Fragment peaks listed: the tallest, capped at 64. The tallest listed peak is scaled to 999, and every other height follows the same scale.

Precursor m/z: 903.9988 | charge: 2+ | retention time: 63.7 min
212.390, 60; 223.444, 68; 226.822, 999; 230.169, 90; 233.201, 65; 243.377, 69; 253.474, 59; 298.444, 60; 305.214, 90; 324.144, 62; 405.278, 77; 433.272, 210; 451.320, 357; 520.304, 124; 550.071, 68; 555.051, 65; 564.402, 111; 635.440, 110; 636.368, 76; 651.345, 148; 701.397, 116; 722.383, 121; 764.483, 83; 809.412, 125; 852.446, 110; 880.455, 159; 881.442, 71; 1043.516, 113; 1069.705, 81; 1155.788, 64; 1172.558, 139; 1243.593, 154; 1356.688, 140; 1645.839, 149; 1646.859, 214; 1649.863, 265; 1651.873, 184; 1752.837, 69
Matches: {"[TMTpro]-QSMASAYEAIK[TMTpro]": "confident"}
Bond coverage: 10 of 10; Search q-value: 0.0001; Measured neutral mass: 1805.983 Da
Fragment ions:
mz,ion
305.21,cleaved tag
405.28,a1
433.27,b1
451.32,y1
520.30,b2
564.40,y2
635.44,y3
651.35,b3
722.38,b4
764.48,y4
809.41,b5
880.46,b6
1043.52,b7
1172.56,b8
1243.59,b9
1356.69,b10

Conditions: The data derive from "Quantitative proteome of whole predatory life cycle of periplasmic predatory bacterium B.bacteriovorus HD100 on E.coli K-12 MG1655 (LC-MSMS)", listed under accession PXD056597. The sample derives from Bdellovibrio bacteriovorus HD100. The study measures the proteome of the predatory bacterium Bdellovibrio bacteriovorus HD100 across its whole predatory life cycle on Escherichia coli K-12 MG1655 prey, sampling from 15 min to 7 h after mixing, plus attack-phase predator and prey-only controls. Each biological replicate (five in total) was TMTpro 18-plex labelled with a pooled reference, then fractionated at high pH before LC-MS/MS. The digestion used trypsin. The peptides were measured on Orbitrap Fusion Lumos.